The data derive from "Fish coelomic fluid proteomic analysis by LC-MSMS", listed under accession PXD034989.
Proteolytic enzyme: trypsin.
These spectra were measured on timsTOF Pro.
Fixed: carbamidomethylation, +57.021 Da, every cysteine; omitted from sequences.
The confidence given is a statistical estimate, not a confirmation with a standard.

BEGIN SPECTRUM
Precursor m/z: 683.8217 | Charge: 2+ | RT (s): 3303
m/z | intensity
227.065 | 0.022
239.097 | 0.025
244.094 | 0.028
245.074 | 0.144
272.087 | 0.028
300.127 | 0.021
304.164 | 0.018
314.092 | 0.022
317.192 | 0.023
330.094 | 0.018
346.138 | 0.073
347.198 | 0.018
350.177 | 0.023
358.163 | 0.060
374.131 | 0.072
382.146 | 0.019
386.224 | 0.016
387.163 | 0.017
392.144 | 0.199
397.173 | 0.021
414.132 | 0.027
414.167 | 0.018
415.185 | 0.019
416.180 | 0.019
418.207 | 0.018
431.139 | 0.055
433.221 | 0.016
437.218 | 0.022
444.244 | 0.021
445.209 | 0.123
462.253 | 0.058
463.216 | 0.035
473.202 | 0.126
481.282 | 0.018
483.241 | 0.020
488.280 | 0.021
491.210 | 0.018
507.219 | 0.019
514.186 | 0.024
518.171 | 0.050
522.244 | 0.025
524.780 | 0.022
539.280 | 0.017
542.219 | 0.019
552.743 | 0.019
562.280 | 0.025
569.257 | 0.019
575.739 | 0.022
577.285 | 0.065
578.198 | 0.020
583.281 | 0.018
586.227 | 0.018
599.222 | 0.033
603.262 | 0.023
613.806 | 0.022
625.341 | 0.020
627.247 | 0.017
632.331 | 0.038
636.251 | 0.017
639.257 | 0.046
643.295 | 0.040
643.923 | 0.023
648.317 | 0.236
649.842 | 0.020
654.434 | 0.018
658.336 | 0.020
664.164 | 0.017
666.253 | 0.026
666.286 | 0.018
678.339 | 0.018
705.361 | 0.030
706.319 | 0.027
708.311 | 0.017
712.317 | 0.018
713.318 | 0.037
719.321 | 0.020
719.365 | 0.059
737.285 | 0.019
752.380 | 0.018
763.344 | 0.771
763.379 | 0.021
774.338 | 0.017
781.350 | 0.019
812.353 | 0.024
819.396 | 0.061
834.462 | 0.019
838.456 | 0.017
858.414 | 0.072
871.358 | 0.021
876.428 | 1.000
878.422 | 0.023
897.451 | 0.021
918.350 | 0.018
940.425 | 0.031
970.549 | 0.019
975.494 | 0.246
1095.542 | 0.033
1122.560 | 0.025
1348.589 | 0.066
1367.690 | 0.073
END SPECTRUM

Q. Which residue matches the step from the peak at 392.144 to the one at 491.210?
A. Subtraction gives 99.066, which matches the residue mass of valine (V) (99.068).

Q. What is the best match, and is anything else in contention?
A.
- EDFVLDADESVK | near certain, 99%

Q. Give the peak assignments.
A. 462.253 y4; 577.285 y5; 648.317 y6; 763.344 y7; 876.428 y8; 975.494 y9; 1122.560 y10; 245.074 b2; 392.144 b3; 491.210 b4; 719.321 b6; 444.244 y4-H2O; 858.414 y8-H2O; 227.065 b2-H2O; 374.131 b3-H2O; 473.202 b4-H2O; 463.216 a4; 431.139 DADE internal

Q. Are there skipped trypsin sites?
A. None.

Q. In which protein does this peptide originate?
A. Serine peptidase inhibitor, Kunitz type 1 a (A0A8C1UAH3, Cyprinus carpio), residues 41 to 52 (other genes whose proteins hold it: 9).